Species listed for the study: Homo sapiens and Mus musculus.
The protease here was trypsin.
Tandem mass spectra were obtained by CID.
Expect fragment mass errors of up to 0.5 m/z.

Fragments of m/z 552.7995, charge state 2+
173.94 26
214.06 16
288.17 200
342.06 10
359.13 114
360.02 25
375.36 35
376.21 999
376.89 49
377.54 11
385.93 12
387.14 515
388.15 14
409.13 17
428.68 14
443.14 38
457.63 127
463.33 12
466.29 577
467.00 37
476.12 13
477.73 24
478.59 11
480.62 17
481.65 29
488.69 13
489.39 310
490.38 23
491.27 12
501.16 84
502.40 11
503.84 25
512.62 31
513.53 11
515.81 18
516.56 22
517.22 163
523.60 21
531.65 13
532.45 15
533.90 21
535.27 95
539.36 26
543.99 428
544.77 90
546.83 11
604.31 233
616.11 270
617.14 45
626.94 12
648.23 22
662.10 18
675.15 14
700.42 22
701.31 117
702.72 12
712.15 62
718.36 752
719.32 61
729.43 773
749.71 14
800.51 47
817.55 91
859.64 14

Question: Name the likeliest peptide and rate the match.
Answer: [+42.0106]-MNVNDLK[+229.1629]
Est. probability: 99%

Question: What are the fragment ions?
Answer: 173.94 is b1; 288.17 is b2; 359.13 is a3; 376.21 is y1; 387.14 is b3; 388.15 is b3 isotope; 466.29 is y6++; 489.39 is y2; 490.38 is y2 isotope; 501.16 is b4; 543.99 is prec-H2O++; 604.31 is y3; 616.11 is b5; 617.14 is b5 isotope; 700.42 is y4-H2O; 701.31 is y4-NH3 or a6; 712.15 is b6-NH3; 718.36 is y4; 719.32 is y4 isotope; 729.43 is b6; 800.51 is y5-NH3; 817.55 is y5